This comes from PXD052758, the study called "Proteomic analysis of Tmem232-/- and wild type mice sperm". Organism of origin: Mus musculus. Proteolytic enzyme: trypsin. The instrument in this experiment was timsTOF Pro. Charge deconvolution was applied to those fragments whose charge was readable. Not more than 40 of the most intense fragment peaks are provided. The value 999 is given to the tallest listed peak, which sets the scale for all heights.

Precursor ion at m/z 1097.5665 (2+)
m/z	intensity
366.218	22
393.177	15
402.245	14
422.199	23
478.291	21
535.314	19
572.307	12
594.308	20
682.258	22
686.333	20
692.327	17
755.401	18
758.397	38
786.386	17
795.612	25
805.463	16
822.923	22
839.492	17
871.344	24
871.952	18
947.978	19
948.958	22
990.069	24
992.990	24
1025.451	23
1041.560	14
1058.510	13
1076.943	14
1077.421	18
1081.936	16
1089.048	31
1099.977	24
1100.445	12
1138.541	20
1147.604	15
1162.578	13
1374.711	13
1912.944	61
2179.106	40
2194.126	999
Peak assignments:
ion	m/z
y3 +QVR	402.245
y6 +PQM	758.397
y18	1912.944
b6	535.314
y18-H2O^2	947.978
p-NH3^2	1089.048
p	2194.126
Best match: LPAPVGPNSSLSNTTPQMQVR (possible)
Neutral mass: 2193.118 Da